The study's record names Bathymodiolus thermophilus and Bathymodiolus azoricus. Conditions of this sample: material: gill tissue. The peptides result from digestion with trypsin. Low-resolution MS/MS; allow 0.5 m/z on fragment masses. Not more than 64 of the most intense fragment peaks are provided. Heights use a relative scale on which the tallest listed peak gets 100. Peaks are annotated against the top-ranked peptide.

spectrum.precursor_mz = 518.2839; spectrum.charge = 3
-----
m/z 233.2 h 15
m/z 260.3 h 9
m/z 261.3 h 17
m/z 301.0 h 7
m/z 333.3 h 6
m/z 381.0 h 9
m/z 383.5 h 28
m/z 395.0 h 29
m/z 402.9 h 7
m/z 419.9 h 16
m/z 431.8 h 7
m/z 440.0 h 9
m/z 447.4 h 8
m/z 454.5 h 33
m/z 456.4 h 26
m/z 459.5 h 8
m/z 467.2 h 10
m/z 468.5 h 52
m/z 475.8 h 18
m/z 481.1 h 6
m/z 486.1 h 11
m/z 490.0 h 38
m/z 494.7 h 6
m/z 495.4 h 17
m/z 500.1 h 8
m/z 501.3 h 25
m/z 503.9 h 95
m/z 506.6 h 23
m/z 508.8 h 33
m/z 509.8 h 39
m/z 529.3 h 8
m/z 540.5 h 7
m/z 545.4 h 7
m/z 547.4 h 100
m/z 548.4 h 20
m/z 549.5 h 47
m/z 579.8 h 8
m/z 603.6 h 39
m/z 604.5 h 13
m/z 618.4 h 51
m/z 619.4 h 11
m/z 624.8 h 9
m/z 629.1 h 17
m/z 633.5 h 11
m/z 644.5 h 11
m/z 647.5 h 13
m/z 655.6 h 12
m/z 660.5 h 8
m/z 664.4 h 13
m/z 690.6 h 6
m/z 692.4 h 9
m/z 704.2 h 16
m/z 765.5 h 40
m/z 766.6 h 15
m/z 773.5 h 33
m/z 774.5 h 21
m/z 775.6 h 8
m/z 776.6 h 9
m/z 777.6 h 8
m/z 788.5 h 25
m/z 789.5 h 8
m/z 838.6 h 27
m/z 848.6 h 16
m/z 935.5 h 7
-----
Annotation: 260.3 -> y2 +IK, 547.4 -> y5 +GTE, 618.4 -> y6 +A, 765.5 -> y7 +F, 383.5 -> y7²⁺, 447.4 -> y8²⁺ +Q, 475.8 -> y9²⁺ +G, 549.5 -> y10²⁺ +F, 655.6 -> y12²⁺ +VL, 456.4 -> b4, 660.5 -> b6 +FG, 788.5 -> b7 +Q, 395.0 -> b7²⁺, 935.5 -> b8 +F, 468.5 -> b8²⁺, 503.9 -> b9²⁺ +A, 647.5 -> b12²⁺ +GTE, 704.2 -> b13²⁺ +I, 529.3 -> y5-H2O, 540.5 -> y10-H2O²⁺, 459.5 -> b8-H2O²⁺, 548.4 -> y5+i, 619.4 -> y6+i, 766.6 -> y7+i, 789.5 -> b7+i
Leading candidate: DKVLFGQFAGTEIK [almost certain]
Formula: C72H113N17O21
Calculated monoisotopic mass: 1551.8297 Da
Mass error: +0.1 ppm
Intensity explained: 52%
Cleavages seen: 9 of 13
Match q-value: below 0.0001
Observed mass: 1551.830 Da
Residues whose order the peaks leave open: D1-K2, V3-L4, G10-E12